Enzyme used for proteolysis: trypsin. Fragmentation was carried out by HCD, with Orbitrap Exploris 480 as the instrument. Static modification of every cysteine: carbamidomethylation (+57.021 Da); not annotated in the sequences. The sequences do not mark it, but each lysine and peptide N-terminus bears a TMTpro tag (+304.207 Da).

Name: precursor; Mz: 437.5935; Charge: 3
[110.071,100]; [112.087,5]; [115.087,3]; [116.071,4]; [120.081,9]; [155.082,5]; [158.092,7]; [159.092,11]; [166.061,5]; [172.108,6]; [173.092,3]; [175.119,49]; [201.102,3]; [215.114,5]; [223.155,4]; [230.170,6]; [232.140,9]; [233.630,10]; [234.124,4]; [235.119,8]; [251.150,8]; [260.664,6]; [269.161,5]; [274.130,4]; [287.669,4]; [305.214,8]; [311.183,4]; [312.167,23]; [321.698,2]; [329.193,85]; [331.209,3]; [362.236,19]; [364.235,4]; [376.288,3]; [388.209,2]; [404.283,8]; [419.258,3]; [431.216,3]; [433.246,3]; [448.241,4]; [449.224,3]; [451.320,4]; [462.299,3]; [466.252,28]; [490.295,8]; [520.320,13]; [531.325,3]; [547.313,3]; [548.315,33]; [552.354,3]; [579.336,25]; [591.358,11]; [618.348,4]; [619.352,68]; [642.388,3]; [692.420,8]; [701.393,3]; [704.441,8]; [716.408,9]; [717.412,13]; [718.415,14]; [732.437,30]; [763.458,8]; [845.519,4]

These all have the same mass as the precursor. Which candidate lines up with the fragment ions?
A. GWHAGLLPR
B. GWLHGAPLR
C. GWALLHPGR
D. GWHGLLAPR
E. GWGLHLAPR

C = GWALLHPGR. Matched fragment ions of the b and y series: 4 for A, 4 for B, 13 for C, 5 for D and 6 for E.

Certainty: secure
Fragment assignments: 110.07 -> immonium H, 112.09 -> immonium R-NH3, 155.08 -> int. PG, 158.09 -> y1-NH3, 159.09 -> immonium W, 175.12 -> y1, 215.11 -> y2-NH3, 223.16 -> int. LH-CO, 232.14 -> y2, 233.63 -> y4^2, 235.12 -> int. HP, 251.15 -> int. LH, 305.21 -> intact tag, 311.18 -> y3-H2O, 312.17 -> y3-NH3, 329.19 -> y3, 362.24 -> b1, 364.24 -> int. LLH, 448.24 -> y4-H2O, 449.22 -> y4-NH3, 466.25 -> y4, 520.32 -> a2, 548.32 -> b2, 579.34 -> y5, 591.36 -> a3, 619.35 -> b3, 692.42 -> y6, 704.44 -> a4, 732.44 -> b4, 763.46 -> y7, 845.52 -> b5